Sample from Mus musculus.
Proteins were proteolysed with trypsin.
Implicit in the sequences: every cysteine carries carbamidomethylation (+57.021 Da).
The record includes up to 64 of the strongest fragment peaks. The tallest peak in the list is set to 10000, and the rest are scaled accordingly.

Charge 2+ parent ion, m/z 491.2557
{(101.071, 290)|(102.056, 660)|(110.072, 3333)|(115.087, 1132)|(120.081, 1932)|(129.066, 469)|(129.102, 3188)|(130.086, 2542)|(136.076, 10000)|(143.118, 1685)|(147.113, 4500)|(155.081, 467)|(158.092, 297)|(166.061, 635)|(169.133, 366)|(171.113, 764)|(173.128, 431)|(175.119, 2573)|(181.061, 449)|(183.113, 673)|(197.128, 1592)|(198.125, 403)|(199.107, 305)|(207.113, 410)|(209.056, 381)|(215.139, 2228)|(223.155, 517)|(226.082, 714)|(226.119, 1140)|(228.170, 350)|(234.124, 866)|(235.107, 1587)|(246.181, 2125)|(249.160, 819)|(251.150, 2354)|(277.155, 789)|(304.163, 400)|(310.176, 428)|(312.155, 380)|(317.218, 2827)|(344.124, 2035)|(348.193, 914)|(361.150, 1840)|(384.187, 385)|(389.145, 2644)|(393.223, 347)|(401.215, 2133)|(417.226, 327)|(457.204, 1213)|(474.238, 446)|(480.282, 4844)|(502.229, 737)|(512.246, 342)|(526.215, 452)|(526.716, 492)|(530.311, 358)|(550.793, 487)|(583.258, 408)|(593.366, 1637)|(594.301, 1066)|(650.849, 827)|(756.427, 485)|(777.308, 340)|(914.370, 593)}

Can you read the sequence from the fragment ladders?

Precursor m/z 491.2557, charge 2+, neutral mass 980.497 Da.

y series, C-terminal end first, starting from the mass of water plus a proton (19.018):
y1 147.113: +128.095 = K
y2 246.181: +99.068 = V
y3 317.218: +71.037 = A
y4 480.282: +163.064 = Y
y5 593.366: +113.084 = L/I
y6 756.427: +163.061 = Y
From: last y ion; to: whole peptide (MH+); difference: 225.08 = residues left unassigned

The b series goes from the N-terminus, and its starting value is a proton (1.007):
b(n) 226.082: +225.075 = residues left unassigned
b(n) 389.145: +163.063 = Y
b(n) 502.229: +113.084 = L/I

Result: [gap 225.075]YLYAVK, incomplete where a mass is shown. Any L could be I.

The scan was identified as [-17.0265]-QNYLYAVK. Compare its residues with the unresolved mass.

- [-17.0265]-QN: calculated 225.075, observed 225.075
Calculated mass 980.497 Da; observed 980.497 Da.

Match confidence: very strong, 99%
Assignments:
Imm-Q 101.071
y1-H2O 129.102
y1-NH3 130.086
Imm-Y 136.076
int AV-CO 143.118
y1 147.113
int AV 171.113
int YA-CO 207.113
b2-NH3 209.056
b2 226.082
y2-H2O 228.170
int YA 235.107
y2 246.181
int YL-CO 249.160
int YL 277.155
y3 317.218
int LYA 348.193
a3 361.150
b3 389.145
a4 474.238
y4 480.282
b4 502.229
y5 593.366
y6 756.427